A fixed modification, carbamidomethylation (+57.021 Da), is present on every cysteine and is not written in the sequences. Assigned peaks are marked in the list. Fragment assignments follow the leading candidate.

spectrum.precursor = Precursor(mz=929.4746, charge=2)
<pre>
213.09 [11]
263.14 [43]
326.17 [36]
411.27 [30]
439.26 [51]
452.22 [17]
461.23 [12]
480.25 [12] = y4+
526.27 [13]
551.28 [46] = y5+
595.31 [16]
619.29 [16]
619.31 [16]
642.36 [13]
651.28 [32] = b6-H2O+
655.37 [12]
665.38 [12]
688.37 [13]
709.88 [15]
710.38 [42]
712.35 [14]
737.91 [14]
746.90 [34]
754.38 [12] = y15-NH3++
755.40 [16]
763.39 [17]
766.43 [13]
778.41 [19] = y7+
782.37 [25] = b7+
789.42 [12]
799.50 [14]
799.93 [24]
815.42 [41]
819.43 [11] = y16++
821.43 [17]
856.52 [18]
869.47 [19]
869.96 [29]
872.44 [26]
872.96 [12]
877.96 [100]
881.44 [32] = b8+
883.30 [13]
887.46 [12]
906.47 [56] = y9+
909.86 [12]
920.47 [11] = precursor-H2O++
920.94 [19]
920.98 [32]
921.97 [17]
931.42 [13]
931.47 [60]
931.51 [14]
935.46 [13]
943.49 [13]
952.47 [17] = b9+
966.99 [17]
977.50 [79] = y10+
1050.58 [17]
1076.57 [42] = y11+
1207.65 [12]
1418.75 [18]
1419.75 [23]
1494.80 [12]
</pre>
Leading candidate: YGLGYDLVAGANIAGFEK (90%)
Molecular formula: C86H128N20O26
Monoisotopic mass: 1856.9309 Da
Bonds covered: 7 of 17

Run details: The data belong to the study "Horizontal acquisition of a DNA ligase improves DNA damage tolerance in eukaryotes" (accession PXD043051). The sample analysed here came from Adineta vaga. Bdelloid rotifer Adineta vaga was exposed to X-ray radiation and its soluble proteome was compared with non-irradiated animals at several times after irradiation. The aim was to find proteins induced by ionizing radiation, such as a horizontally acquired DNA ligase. Conditions of this sample: material: whole animal soluble protein extract. The protease used was trypsin. Source instrument: timsTOF Pro.